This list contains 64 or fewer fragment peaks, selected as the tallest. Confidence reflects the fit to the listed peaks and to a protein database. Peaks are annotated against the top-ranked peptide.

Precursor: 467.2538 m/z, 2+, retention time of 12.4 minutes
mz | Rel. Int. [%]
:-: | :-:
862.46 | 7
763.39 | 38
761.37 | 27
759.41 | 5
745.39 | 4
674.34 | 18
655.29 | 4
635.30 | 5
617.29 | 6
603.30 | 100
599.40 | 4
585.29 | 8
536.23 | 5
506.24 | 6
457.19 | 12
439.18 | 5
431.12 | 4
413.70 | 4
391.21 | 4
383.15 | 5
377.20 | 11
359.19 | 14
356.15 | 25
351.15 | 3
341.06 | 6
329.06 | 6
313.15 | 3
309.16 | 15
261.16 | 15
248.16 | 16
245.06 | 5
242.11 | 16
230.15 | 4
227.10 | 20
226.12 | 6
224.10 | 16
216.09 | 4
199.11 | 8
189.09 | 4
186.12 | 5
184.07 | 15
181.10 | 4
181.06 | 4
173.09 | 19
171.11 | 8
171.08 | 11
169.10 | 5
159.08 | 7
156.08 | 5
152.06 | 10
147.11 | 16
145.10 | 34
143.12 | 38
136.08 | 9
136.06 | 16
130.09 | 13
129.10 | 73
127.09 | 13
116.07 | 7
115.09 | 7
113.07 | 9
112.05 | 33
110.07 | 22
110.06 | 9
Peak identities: 147.11: y1+ +K; 248.16: y2+ +T; 377.20: y3+ +E; 506.24: y4+ +E; 763.39: y6+ +RT; 862.46: y7+ +V; 171.11: b2+ +AV; 129.10: y1-H2O+; 130.09: y1-NH3+; 230.15: y2-H2O+; 359.19: y3-H2O+; 745.39: y6-H2O+; 143.12: a2+
Potential peptides:
#1 AVRTEETK, 0.99
Mods: none | Formula: C38H68N12O15 | Monoisotopic mass: 932.4927 Da | Precursor mass error: +0.4 ppm | Explained intensity: 29% | Backbone bonds with an ion: 6 of 7 | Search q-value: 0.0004 | Protein match: Ubiquitin carboxyl-terminal hydrolase 45 (USP45, Q70EL2) | Protein positions: 304-311 | Taxon: Homo sapiens | Neutral mass: 932.493 Da

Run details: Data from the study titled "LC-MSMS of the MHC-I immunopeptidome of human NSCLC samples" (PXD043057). Species sampled: Homo sapiens. Conditions of this sample: material: lung tumor tissue; clinical group: non-small cell lung carcinoma; extract: MHC class I immunoprecipitation (W6/32), eluted peptides. Sample preparation did not include digestion with a protease. Measured on orbitrap.